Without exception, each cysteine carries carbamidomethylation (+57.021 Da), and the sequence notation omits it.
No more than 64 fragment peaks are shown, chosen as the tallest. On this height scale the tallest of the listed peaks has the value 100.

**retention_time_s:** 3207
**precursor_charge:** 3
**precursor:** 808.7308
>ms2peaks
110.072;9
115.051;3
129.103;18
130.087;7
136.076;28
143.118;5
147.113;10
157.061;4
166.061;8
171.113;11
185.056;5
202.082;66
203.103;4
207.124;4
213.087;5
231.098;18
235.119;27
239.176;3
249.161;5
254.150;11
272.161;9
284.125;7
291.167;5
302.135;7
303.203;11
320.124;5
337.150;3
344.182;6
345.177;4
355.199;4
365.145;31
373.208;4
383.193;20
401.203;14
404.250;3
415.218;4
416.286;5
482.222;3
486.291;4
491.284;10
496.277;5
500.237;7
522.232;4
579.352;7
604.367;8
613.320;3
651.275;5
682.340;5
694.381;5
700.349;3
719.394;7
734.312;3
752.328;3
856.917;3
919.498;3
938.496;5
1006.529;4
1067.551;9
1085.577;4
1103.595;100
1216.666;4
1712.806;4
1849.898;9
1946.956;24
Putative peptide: SNYIPHSAEETKEMLDYIGVK (99%)
Theoretical neutral mass: 2423.1679 Da; Error: +1.1 ppm; Intensity explained: 43%; Measured neutral mass: 2423.171 Da
Peak identities: y1 (147.113), y3 (303.203), y4 (416.286), y5 (579.352), y6 (694.381), y8 (938.496), y9 (1067.551), y15^2+ (856.917), y16 (1849.898), y17 (1946.956), b2 (202.082), b3 (365.145), b9^2+ (500.237), y1-H2O (129.103), y1-NH3 (130.087), b2-NH3 (185.056), b15-H2O (1712.806), a3 (337.150), int. PHSAE (522.232), int. PHSAEE (651.275), Imm-H (110.072), Imm-Y (136.076)
Likely interfering peptide: VATEIPSSIDLSLSGK, charge 2, m/z 808.94; its peaks: b2 (171.113), b3 (272.161), y3 (291.167), b4 (401.203), y4 (404.250), y5 (491.284), y6 (604.367), y7 (719.394), y11 (1103.595)

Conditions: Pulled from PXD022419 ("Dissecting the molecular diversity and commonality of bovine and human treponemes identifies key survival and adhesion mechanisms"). Sample conditions: organism: Treponema pedis; material: cell pellet. The digest was prepared with trypsin. The data come from Q Exactive.